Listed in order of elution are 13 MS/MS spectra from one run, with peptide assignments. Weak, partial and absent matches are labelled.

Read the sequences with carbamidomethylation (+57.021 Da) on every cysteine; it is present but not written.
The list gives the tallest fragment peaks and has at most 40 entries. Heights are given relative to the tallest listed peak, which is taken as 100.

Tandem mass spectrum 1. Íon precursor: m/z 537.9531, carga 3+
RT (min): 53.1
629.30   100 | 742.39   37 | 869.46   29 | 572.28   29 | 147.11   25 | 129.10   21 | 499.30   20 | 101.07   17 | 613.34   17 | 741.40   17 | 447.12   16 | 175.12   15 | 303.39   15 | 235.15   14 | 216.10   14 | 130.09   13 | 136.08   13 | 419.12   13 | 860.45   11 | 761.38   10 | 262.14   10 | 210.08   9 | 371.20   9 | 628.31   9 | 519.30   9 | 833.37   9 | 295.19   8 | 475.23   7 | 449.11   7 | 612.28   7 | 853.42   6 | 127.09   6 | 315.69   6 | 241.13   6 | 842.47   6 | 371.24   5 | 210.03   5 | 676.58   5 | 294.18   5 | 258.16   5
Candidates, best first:
- TRLQNQQIGPNGER as its M+1 isotope: 99%
Share of listed intensity explained: 56%; Bond coverage: 10 of 13; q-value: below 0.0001
Peaks accounted for:
| m/z | ion |
|---|---|
| 629.30 | y6 |
| 742.39 | y7 |
| 869.46 | b7 |
| 572.28 | y5 |
| 499.30 | b4 |
| 101.07 | Q immonium |
| 613.34 | b5 |
| 741.40 | b6 |
| 175.12 | y1 |
| 371.20 | b6(2+) |
| 475.23 | y4 |
| 612.28 | y6-NH3 |
| 853.42 | y8-NH3 |
| 241.13 | b2-NH3 |
| 371.24 | b3 |
| 258.16 | b2 |

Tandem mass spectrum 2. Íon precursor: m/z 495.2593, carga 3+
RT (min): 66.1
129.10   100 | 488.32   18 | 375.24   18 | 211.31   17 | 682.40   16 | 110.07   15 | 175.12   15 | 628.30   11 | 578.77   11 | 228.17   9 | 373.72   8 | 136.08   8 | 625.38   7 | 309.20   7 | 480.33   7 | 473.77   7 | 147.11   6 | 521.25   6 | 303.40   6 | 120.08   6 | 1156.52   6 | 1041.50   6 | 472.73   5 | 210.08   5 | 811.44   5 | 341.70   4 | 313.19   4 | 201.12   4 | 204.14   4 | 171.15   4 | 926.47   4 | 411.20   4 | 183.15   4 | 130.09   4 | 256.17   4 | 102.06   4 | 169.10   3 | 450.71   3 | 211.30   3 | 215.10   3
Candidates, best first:
- VKVDDDEGHITVR as its M+1 isotope: 99%
Share of listed intensity explained: 44%; Bond coverage: 10 of 12; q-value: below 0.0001
Peaks accounted for:
| m/z | ion |
|---|---|
| 488.32 | y4 |
| 375.24 | y3 |
| 682.40 | y6 |
| 110.07 | H immonium |
| 175.12 | y1 |
| 628.30 | y11(2+) |
| 578.77 | y10(2+) |
| 228.17 | b2 |
| 625.38 | y5 |
| 521.25 | y9(2+) |
| 1156.52 | y10 |
| 1041.50 | y9 |
| 811.44 | y7 |
| 341.70 | y6(2+) |
| 313.19 | y5(2+) |
| 201.12 | internal TV |
| 926.47 | y8 |
| 102.06 | E immonium |
| 215.10 | internal VD |

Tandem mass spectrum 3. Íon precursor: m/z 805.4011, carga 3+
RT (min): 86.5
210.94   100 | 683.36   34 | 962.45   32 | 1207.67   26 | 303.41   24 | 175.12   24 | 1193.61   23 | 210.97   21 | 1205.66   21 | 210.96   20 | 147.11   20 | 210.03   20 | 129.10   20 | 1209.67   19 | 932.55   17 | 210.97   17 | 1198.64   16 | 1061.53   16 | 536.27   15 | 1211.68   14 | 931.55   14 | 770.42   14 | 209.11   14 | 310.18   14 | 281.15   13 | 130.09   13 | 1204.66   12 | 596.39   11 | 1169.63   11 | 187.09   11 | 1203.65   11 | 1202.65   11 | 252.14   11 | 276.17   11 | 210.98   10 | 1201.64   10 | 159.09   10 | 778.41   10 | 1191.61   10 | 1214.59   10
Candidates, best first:
- FRLEHPGGEESLVDEAGRDATK as its M+1 isotope: 60%
Peaks accounted for:
| m/z | ion |
|---|---|
| 683.36 | b5 |
| 962.45 | y9 |
| 147.11 | y1 |
| 129.10 | y1-H2O |
| 1061.53 | y10 |
| 130.09 | y1-NH3 |

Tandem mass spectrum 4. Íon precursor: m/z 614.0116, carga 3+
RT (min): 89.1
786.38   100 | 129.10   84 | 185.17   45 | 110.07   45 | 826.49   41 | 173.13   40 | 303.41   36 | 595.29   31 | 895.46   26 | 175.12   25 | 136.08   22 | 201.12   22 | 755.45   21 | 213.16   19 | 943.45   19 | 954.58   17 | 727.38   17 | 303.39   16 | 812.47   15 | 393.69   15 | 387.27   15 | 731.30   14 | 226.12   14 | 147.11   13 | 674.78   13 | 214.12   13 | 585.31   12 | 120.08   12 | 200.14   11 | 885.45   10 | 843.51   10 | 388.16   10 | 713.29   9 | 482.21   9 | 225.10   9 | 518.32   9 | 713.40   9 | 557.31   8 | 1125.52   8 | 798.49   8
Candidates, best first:
- SLRDVLAAKVPQEQER as its M+1 isotope: 90%
Share of listed intensity explained: 35%; Bond coverage: 6 of 15; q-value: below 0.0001
Peaks accounted for:
| m/z | ion |
|---|---|
| 786.38 | y6 |
| 826.49 | b8 |
| 173.13 | a2 |
| 175.12 | y1 |
| 201.12 | b2 |
| 755.45 | b7 |
| 954.58 | b9 |
| 393.69 | y6(2+) |
| 885.45 | y7 |
| 518.32 | b10-H2O(2+) |
| 798.49 | a8 |

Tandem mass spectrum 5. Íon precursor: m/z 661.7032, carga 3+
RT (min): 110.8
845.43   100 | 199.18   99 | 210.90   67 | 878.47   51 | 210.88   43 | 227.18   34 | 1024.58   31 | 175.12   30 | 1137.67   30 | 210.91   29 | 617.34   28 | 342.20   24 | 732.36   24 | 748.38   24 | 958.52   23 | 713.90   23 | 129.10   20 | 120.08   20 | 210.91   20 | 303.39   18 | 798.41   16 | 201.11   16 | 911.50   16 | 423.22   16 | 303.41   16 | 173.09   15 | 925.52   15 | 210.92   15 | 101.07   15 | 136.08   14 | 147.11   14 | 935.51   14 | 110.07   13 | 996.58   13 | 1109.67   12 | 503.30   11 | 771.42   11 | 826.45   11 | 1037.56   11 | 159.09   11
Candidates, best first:
- LLDVDNRVVLPMNSQIR as its M+1 isotope: 99%
Share of listed intensity explained: 59%; Bond coverage: 12 of 16; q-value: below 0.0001
Peaks accounted for:
| m/z | ion |
|---|---|
| 845.43 | y7 |
| 199.18 | a2 |
| 878.47 | y15(2+) |
| 227.18 | b2 |
| 1024.58 | b9 |
| 175.12 | y1 |
| 1137.67 | b10 |
| 617.34 | y5 |
| 342.20 | b3 |
| 748.38 | y6 |
| 958.52 | y8 |
| 713.90 | y12(2+) |
| 423.22 | y7(2+) |
| 925.52 | b8 |
| 101.07 | Q immonium |
| 996.58 | a9 |
| 1109.67 | a10 |
| 503.30 | y4 |
| 771.42 | y13(2+) |
| 826.45 | b7 |

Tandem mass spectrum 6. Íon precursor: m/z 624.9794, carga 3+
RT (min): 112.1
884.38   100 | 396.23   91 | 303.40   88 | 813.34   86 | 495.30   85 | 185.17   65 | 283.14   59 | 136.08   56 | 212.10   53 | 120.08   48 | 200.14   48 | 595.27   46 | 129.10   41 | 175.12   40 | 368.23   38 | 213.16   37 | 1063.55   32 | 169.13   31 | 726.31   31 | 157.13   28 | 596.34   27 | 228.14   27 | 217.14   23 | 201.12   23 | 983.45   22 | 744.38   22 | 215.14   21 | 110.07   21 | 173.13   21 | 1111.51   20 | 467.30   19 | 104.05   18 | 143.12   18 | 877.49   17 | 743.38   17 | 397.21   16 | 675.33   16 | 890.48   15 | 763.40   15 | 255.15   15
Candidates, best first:
- VLYSGIGAGAVASMCYPR as its M+1 isotope: 90%
Share of listed intensity explained: 38%; Bond coverage: 8 of 17; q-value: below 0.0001
Peaks accounted for:
| m/z | ion |
|---|---|
| 884.38 | y7 |
| 813.34 | y6 |
| 185.17 | a2 |
| 136.08 | Y immonium |
| 595.27 | y4 |
| 175.12 | y1 |
| 213.16 | b2 |
| 726.31 | y5 |
| 228.14 | internal GIG |
| 983.45 | y8 |
| 1111.51 | y10 |
| 104.05 | M immonium |
| 255.15 | y2-NH3 |

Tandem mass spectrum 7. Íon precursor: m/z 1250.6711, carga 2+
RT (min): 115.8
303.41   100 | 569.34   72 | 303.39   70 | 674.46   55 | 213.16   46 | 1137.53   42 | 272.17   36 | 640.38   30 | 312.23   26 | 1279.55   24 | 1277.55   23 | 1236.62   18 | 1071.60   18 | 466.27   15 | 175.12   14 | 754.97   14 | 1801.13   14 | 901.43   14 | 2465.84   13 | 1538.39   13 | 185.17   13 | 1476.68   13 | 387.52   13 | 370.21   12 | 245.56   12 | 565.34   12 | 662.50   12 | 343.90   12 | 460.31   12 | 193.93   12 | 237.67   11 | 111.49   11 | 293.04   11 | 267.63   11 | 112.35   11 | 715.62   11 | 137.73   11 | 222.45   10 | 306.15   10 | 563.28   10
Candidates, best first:
- VLVVGNPANTNALVCSSYAPSIPR as its M+1 isotope: 85%
Share of listed intensity explained: 36%; Bond coverage: 8 of 23; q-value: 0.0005
Peaks accounted for:
| m/z | ion |
|---|---|
| 569.34 | y5 |
| 213.16 | b2 |
| 1137.53 | y10 |
| 272.17 | y2 |
| 640.38 | y6 |
| 312.23 | b3 |
| 1236.62 | y11 |
| 175.12 | y1 |
| 185.17 | a2 |
| 370.21 | internal VVGN |
| 565.34 | b6-NH3 |

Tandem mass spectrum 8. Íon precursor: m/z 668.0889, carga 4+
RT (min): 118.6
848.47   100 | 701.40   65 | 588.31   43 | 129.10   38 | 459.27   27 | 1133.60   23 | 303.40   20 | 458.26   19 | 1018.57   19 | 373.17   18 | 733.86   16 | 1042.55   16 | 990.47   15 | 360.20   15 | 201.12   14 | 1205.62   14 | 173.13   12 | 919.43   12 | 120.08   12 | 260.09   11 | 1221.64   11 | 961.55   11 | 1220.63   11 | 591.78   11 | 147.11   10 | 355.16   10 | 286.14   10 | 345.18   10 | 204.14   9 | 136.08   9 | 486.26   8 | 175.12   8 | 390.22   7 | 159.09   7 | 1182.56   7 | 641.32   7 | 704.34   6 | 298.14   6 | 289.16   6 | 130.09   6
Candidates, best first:
- EHVRPDVYGEVQGLVASQNEAWGK as its M+1 isotope: 90%
Share of listed intensity explained: 24%; Bond coverage: 9 of 23; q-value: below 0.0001
Peaks accounted for:
| m/z | ion |
|---|---|
| 129.10 | y1-H2O |
| 733.86 | b13(2+) |
| 990.47 | y9 |
| 919.43 | y8 |
| 591.78 | b10(2+) |
| 147.11 | y1 |
| 204.14 | y2 |
| 136.08 | Y immonium |
| 390.22 | y3 |
| 159.09 | W immonium |
| 1182.56 | b10 |
| 641.32 | b11(2+) |
| 704.34 | y6 |
| 130.09 | y1-NH3 |

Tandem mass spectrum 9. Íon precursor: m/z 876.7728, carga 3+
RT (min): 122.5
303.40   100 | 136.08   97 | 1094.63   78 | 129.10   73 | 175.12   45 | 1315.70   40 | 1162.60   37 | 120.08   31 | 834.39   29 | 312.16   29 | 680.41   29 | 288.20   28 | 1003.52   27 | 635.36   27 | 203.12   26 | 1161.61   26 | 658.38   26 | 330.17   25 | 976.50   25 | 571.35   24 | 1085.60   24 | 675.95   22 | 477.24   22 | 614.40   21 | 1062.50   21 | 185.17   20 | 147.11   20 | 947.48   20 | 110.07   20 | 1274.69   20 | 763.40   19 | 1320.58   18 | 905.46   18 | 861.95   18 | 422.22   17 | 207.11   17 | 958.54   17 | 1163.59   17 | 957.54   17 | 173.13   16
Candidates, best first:
- SFGVKPILDYSVEEDITQEEAEK as its M+2 isotope: 90%
Share of listed intensity explained: 32%; Bond coverage: 6 of 22; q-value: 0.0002
Peaks accounted for:
| m/z | ion |
|---|---|
| 136.08 | Y immonium |
| 129.10 | y1-H2O |
| 120.08 | F immonium |
| 834.39 | y7 |
| 330.17 | y3-NH3 |
| 1062.50 | y9 |
| 147.11 | y1 |
| 947.48 | y8 |
| 1320.58 | y11 |
| 207.11 | a2 |
| 958.54 | b9 isotope |
| 957.54 | b9 |

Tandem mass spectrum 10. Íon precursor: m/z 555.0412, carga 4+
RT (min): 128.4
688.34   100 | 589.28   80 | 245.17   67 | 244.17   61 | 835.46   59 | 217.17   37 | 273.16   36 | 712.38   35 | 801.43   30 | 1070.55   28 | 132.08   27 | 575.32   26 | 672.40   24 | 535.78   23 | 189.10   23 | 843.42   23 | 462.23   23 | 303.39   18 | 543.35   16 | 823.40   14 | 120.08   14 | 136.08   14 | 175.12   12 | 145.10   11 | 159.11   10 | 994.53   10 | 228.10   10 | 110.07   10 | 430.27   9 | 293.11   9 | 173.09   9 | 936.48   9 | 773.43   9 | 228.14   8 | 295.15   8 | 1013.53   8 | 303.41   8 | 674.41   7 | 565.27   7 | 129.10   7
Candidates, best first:
- RPGYDVIASSVGGLMHITGER as its M+2 isotope: 99%
Share of listed intensity explained: 46%; Bond coverage: 10 of 20; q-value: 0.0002
Peaks accounted for:
| m/z | ion |
|---|---|
| 688.34 | b6 |
| 589.28 | b5 |
| 712.38 | y6 |
| 801.43 | b7 |
| 1070.55 | y10 |
| 575.32 | y5 |
| 535.78 | y10(2+) |
| 843.42 | y7 |
| 462.23 | y4 |
| 136.08 | Y immonium |
| 175.12 | y1 |
| 110.07 | H immonium |
| 773.43 | a7 |
| 228.14 | internal GGL |
| 295.15 | b5(2+) |
| 1013.53 | y9 |

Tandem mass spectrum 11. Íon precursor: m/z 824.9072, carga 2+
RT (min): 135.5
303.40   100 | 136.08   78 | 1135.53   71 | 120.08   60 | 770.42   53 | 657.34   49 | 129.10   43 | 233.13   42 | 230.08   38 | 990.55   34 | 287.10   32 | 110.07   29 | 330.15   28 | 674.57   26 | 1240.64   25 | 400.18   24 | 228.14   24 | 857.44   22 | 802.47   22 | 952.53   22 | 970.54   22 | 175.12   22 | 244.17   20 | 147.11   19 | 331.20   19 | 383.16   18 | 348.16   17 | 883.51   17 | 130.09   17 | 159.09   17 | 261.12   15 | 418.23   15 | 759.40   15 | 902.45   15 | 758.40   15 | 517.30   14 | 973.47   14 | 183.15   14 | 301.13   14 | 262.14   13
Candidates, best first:
- INDGIYDFTSFIDK as its M+1 isotope: 90%
Share of listed intensity explained: 36%; Bond coverage: 6 of 13; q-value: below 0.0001
Peaks accounted for:
| m/z | ion |
|---|---|
| 136.08 | Y immonium |
| 1135.53 | y9 |
| 120.08 | F immonium |
| 129.10 | y1-H2O |
| 287.10 | internal NDG |
| 400.18 | b4 |
| 228.14 | b2 |
| 857.44 | y7 |
| 147.11 | y1 |
| 383.16 | b4-NH3 |
| 130.09 | y1-NH3 |
| 262.14 | y2 |

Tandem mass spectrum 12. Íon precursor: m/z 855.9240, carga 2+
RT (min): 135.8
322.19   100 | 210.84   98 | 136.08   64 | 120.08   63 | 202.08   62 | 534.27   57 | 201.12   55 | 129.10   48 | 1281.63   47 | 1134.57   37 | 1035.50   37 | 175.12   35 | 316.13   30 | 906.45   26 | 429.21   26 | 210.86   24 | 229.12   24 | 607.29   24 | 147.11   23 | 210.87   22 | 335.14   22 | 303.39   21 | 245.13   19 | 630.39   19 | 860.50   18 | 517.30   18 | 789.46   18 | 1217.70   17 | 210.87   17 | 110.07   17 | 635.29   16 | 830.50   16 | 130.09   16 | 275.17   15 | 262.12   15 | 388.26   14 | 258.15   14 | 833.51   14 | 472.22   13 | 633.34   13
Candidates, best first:
- NSNIFVECLVPDFR as its M+1 isotope: 99%
Share of listed intensity explained: 50%; Bond coverage: 10 of 13; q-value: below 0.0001
Peaks accounted for:
| m/z | ion |
|---|---|
| 322.19 | y2 |
| 120.08 | F immonium |
| 202.08 | b2 |
| 534.27 | y4 |
| 201.12 | internal VE-CO |
| 1281.63 | y10 |
| 1134.57 | y9 |
| 1035.50 | y8 |
| 175.12 | y1 |
| 316.13 | b3 |
| 906.45 | y7 |
| 429.21 | b4 |
| 229.12 | internal VE |
| 633.34 | y5 |

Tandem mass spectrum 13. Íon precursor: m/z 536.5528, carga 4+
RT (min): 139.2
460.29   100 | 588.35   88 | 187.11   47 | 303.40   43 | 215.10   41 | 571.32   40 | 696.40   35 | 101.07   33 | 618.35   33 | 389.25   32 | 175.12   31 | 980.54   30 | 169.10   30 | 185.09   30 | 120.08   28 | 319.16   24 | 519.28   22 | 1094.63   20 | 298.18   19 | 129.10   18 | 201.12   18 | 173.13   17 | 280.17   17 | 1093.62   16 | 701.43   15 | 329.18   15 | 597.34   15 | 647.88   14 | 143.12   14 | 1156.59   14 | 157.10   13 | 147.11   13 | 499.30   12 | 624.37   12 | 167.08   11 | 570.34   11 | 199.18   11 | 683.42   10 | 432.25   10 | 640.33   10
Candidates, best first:
- LSQLDQVEKDLTALQATIR as its M+1 isotope: 90%
Share of listed intensity explained: 42%; Bond coverage: 8 of 18; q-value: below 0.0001
Peaks accounted for:
| m/z | ion |
|---|---|
| 460.29 | y4 |
| 588.35 | y5 |
| 571.32 | y5-NH3 |
| 101.07 | Q immonium |
| 389.25 | y3 |
| 175.12 | y1 |
| 201.12 | b2 |
| 173.13 | a2 |
| 701.43 | y6 |
| 329.18 | b3 |
| 1156.59 | b10 |
| 570.34 | y5-H2O |
| 683.42 | y6-H2O |

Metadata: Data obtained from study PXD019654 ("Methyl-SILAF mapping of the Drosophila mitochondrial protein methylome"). Species: Drosophila melanogaster. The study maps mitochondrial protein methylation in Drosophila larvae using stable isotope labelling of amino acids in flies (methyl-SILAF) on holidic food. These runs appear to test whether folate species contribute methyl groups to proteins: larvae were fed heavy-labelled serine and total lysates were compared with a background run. The protease used was trypsin. Peptide fragmentation: HCD.